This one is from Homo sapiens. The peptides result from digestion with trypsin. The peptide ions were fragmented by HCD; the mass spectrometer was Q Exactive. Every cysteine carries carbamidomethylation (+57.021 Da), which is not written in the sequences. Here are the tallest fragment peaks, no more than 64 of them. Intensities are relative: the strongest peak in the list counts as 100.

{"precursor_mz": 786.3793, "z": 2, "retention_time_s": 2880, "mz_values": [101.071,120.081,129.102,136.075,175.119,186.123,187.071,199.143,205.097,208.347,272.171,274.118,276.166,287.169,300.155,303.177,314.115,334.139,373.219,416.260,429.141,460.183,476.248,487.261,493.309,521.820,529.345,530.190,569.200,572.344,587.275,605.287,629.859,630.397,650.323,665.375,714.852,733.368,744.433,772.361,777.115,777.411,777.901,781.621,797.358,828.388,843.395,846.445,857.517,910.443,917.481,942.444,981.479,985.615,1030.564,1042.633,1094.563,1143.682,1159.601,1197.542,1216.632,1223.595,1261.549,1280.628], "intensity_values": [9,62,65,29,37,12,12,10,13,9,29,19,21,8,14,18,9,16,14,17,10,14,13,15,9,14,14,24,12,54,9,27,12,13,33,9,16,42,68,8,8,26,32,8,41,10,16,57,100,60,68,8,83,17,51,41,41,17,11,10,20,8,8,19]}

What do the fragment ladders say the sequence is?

Neutral precursor mass: 1570.744 Da, from m/z 786.3793 at charge 2+.

Take water plus a proton (19.018) as the start and read the y series from the C-terminus:
y1 175.119: +156.101 = R
y2 272.171: +97.052 = P
y3 373.219: +101.048 = T
y4 487.261: +114.042 = N
y5 650.323: +163.062 = Y
y6 797.358: +147.035 = M(+15.99)
y7 910.443: +113.085 = L/I
y8 981.479: +71.036 = A
y9 1094.563: +113.084 = L/I
y10 1223.595: +129.032 = E
y11 1280.628: +57.033 = G
From the last y ion up to MH+: 291.12 = possibly Q + Y

What the steps support is <gap 291.12>GELALM[+15.9949]YNTPR; they leave the rest open. Leu and Ile weigh the same, so both are written L.

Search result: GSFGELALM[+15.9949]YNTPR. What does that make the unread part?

291.12 Da is GSF, whose residues add up to 291.122.
Total: 1570.745 Da calculated, 1570.744 Da from the precursor.

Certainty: 99%
Peak annotations: 120.081 imm(F) | 136.075 imm(Y) | 175.119 y1 | 272.171 y2 | 274.118 b3-H2O | 300.155 GEL internal | 334.139 FGE internal | 373.219 y3 | 460.183 b5-H2O | 487.261 y4 | 650.323 y5 | 797.358 y6 | 846.445 y7-CH4SO | 910.443 y7 | 917.481 y8-CH4SO | 981.479 y8 | 1030.564 y9-CH4SO | 1094.563 y9 | 1159.601 y10-CH4SO | 1216.632 y11-CH4SO | 1223.595 y10 | 1280.628 y11